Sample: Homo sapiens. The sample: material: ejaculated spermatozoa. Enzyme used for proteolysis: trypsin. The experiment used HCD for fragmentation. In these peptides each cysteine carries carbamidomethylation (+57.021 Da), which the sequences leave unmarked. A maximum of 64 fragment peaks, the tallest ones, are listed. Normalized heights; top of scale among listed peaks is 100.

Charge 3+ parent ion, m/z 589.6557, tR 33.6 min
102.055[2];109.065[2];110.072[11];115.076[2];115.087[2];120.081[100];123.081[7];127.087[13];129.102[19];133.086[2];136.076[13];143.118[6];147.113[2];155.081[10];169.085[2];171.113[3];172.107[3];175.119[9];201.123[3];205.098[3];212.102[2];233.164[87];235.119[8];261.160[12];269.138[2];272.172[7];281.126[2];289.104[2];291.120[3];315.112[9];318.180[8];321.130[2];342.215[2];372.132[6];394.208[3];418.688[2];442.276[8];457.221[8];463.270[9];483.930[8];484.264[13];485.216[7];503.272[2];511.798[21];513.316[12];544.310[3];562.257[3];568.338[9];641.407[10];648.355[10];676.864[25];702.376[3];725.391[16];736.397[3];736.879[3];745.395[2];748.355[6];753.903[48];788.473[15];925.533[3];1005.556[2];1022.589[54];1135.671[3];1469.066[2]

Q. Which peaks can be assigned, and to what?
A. 175.119 -> y1, 272.172 -> y2, 442.276 -> y4, 513.316 -> y5, 641.407 -> y6, 788.473 -> y7, 925.533 -> y8, 463.270 -> y8²⁺, 1022.589 -> y9, 511.798 -> y9²⁺, 1135.671 -> y10, 568.338 -> y10²⁺, 648.355 -> y11²⁺, 676.864 -> y12²⁺, 725.391 -> y13²⁺, 483.930 -> y13³⁺, 753.903 -> y14²⁺, 261.160 -> b2, 318.180 -> b3, 1005.556 -> y9-NH3, 745.395 -> y14-NH3²⁺, 233.164 -> a2, 127.087 -> GP-CO internal, 143.118 -> IG-CO internal, 155.081 -> GP internal, 171.113 -> IG internal, 212.102 -> GPG internal, 235.119 -> PH internal, 315.112 -> PGC internal, 372.132 -> GPGC internal, 484.264 -> HFKA internal, 110.072 -> imm(H), 120.081 -> imm(F)

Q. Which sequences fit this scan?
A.
1) FIGPGCLPHFKAGLPR [secure, 99%]